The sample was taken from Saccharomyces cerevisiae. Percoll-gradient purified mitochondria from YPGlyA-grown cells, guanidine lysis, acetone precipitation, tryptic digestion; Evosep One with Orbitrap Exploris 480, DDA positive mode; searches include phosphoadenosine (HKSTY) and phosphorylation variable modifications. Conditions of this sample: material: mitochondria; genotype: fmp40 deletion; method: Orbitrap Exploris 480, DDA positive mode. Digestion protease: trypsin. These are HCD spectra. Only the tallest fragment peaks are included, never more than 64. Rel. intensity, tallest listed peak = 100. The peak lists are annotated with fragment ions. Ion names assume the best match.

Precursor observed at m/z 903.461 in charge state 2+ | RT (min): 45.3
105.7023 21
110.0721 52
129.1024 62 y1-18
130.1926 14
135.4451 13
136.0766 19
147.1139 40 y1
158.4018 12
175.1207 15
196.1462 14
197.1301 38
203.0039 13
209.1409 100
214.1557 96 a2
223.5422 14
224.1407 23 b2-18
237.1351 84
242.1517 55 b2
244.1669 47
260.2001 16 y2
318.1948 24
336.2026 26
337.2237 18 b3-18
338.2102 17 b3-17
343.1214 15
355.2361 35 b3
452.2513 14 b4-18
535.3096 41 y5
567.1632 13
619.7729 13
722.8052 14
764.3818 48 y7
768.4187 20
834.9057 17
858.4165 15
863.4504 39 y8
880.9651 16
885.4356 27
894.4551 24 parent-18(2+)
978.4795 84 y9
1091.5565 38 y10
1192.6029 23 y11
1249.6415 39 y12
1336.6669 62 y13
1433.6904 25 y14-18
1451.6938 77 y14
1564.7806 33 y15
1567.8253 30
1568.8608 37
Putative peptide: QLIDSGTIDVNDTSSLK
Confidence in the match: 99%
Theoretical neutral mass: 1804.9054 Da | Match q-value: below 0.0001 | From protein: Outer mitochondrial transmembrane helix translocase (MSP1, P28737) | Position in protein: 319-335 | Stretches of unproven order: Q1-L2, N11-D12, T13-S15